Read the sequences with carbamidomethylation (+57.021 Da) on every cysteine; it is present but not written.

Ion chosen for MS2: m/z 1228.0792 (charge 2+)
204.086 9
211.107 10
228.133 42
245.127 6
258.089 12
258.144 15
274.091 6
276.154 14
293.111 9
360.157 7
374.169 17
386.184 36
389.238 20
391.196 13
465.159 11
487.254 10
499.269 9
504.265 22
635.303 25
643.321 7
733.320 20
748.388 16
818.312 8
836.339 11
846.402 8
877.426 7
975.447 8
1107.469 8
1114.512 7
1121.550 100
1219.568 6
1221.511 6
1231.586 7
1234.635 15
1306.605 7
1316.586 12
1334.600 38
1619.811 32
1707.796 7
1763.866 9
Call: VQYEGDGSPCKIPFEIMDLEK, almost certain, 99%
Theoretical neutral mass: 2454.1447 Da; Precursor error: -0.3 ppm; Measured neutral mass: 2454.144 Da
Peak labels:
y2 276.154
y3 389.238
y4 504.265
y5 635.303
y6 748.388
y7 877.426
y9 1121.550
y10 1234.635
y13 1619.811
y15 1763.866
y19++ 1114.512
b2 228.133
b3 391.196
b8 836.339
b11 1221.511
b12 1334.600
y2-H2O 258.144
b2-NH3 211.107
b3-NH3 374.169
b12-H2O 1316.586
a12 1306.605
prec-NH3++ 1219.568
int. PF 245.127
int. PC 258.089
int. YE 293.111
int. IMD 360.157
int. PCK 386.184
int. YEGD 465.159
int. IPFE 487.254
int. PCKI 499.269
int. PFEIMD 733.320

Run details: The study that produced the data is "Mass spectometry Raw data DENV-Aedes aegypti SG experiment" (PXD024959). Species listed for the study: Aedes aegypti and Dengue virus. The protease here was trypsin.